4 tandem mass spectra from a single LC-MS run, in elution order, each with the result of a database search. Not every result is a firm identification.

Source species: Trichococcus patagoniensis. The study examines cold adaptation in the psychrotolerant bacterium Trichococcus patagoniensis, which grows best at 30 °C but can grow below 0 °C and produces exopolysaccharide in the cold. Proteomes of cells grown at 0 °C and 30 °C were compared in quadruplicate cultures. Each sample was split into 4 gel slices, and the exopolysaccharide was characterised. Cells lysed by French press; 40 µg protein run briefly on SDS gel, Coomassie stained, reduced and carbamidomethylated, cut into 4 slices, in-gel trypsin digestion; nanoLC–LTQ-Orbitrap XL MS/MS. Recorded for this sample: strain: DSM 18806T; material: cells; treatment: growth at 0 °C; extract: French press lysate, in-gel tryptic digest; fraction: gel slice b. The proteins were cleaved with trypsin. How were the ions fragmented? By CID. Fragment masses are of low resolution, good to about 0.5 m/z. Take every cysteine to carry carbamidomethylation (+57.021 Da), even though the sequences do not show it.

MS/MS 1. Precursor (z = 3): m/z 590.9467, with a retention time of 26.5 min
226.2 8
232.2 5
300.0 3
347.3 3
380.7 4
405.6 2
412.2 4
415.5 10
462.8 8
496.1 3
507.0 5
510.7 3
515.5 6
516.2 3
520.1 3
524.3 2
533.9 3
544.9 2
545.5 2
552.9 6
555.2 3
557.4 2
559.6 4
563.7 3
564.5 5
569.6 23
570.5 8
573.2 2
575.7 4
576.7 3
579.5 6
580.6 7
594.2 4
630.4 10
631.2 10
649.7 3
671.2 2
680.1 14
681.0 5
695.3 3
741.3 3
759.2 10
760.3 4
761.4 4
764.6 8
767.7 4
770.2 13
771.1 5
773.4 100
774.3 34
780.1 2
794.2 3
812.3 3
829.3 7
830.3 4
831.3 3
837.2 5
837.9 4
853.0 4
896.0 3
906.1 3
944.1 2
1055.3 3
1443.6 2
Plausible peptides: {"PQWVTESIAGM[Oxidation]AHDGR": "99%"}
PTMs: oxidation on M11
Elemental formula: C75H115N23O25S
Peptide ends: one end was not made by the enzyme
Fragment ions:
232.2,y2
347.3,y3
555.2,y5
759.2,y7
631.2,y12^2+
680.1,y13^2+
773.4,y14^2+
226.2,b2
412.2,b3
770.2,b14^2+
415.5,y8^2+ or y12-17^3+
760.3,y7 iso1

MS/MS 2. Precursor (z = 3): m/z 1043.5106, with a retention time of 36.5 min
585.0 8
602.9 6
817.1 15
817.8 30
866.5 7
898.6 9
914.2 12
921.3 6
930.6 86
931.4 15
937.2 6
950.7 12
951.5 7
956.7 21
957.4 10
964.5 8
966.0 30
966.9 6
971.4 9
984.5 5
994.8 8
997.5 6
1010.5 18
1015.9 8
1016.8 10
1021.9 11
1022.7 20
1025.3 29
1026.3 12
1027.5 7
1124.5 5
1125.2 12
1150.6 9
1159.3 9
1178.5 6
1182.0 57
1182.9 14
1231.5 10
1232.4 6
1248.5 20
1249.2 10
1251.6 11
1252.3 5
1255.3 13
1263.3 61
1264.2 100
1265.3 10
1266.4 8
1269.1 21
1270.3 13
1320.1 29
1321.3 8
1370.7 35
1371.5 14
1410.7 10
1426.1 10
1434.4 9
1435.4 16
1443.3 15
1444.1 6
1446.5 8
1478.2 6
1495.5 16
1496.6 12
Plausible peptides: {"FLQTLYNM[Oxidation]GNAPEPNMTLM[Dioxidation]WNEKLPK": "40%", "FLQTLYNM[Oxidation]GNAPEPNM[Dioxidation]TLMWNEKLPK": "40%", "FLQTLYNM[Oxidation]GNAPEPNMTLMW[Dioxidation]NEKLPK": "5%", "anything else": "15%"}
Positional isomers that this scan does not fully resolve.
Fragment ions, assuming the first:
914.2,y7
817.1,y13^2+
930.6,y15^2+
966.0,y16^2+
1022.7,y17^2+
1125.2,y19^2+
1182.0,y20^2+
1263.3,y21^2+
1320.1,y22^2+
1370.7,y23^2+
602.9,b5
1495.5,b13
1443.3,b24^2+
921.3,y15-18^2+
956.7,y24^3+ or y16-18^2+
1496.6,b13 iso1

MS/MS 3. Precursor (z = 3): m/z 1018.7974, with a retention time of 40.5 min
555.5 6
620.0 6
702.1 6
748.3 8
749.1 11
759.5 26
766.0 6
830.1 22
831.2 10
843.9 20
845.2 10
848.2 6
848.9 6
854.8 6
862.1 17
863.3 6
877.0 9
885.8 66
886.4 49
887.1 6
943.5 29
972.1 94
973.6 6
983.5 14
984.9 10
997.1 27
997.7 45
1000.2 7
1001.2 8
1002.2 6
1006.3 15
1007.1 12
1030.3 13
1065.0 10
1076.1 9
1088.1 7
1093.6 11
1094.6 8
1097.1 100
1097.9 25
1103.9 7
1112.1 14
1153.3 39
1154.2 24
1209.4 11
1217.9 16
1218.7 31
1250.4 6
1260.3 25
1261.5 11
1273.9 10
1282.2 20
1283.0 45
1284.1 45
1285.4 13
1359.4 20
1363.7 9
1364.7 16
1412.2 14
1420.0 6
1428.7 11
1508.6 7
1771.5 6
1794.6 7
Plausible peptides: {"TPEYQELYSGDPQWVTESIAGM[Oxidation]AHDGR via the M+1 peak": "60%", "TPEYQ[Deamidated]ELYSGDPQWVTESIAGM[Oxidation]AHDGR": "20%", "anything else": "20%"}
Fragment ions, assuming the first:
702.1,y6
830.1,y8
1030.3,y10
1260.3,y12
1359.4,y13
885.8,y16^2+
943.5,y17^2+
972.1,y18^2+
1097.1,y20^2+
1153.3,y21^2+
1217.9,y22^2+
1282.2,y23^2+
1363.7,y24^2+
984.9,y26^3+
748.3,b6
1508.6,b13
1250.4,b22^2+
1006.3,b8-18 or y19-18^2+
831.2,y8 iso1

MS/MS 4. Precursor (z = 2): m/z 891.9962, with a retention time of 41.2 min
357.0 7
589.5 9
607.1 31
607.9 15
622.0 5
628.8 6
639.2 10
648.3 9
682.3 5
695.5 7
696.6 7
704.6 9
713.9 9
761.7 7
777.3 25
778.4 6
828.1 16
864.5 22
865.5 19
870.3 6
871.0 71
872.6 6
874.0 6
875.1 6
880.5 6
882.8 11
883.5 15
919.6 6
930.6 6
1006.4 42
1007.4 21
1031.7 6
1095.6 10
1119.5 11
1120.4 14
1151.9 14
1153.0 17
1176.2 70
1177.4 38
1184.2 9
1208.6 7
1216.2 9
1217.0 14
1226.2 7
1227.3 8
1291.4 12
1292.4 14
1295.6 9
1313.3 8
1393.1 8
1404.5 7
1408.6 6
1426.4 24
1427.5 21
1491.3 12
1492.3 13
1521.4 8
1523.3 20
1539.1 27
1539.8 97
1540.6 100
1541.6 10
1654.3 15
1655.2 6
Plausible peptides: {"KYSLDGISNTFSIIPK": "99%"}
PTMs: none
Elemental formula: C82H131N19O25
Peptide ends: one end was not made by the enzyme
Fragment ions:
357.0,y3
919.6,y8
1006.4,y9
1119.5,y10
1176.2,y11
1291.4,y12
1404.5,y13
828.1,y15^2+
607.1,b5
777.3,b7
864.5,b8
1313.3,b12
1426.4,b13
713.9,b13^2+
1539.8,b14
1208.6,b11-18
1295.6,b12-18
1408.6,b13-18
882.8,parent-18^2+
607.9,b5 iso1
778.4,b7 iso1
1007.4,y9 iso1
1177.4,y11 iso1
1427.5,b13 iso1
1540.6,b14 iso1